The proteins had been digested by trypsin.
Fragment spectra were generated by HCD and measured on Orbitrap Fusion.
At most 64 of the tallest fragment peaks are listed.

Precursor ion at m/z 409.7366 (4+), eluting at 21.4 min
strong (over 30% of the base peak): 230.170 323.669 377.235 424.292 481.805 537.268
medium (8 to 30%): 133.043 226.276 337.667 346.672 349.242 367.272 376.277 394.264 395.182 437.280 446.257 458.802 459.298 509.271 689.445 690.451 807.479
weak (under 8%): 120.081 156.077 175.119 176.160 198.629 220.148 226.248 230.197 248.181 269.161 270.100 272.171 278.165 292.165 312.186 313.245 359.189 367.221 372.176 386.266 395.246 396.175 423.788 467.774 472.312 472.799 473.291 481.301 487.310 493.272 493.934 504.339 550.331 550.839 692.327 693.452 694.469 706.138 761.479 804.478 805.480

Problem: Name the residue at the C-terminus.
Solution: Lysine [K].

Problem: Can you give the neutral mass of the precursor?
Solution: 1634.917 Da, which is the difference m/z − 1.00728 multiplied by 4.

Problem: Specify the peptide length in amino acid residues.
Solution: It has 7 residues.

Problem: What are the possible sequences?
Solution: (+229.16)-FC(+57.02)HN(+0.98)NK(+229.16)K(+229.16)
Probability: 99%

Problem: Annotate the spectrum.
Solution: y1+ 376.277; y2++ 367.272; y3++ 424.292; y4++ 481.805; y5++ 550.331; y5+++ 367.221; b1+ 377.235; b2+ 537.268; b3++ 337.667; b4++ 395.182; y4-NH3++ 473.291; a1+ 349.242; a2+ 509.271; immonium F 120.081; immonium C(cam) 133.043; intact tag 230.170

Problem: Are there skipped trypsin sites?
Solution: The peptide has 1, after K6.

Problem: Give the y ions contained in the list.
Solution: y1, y2, y3, y4 and y5.

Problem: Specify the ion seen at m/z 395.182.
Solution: The signal at m/z 395.182 corresponds to b4++, namely the first 4 residues (FCHN), charge 2+.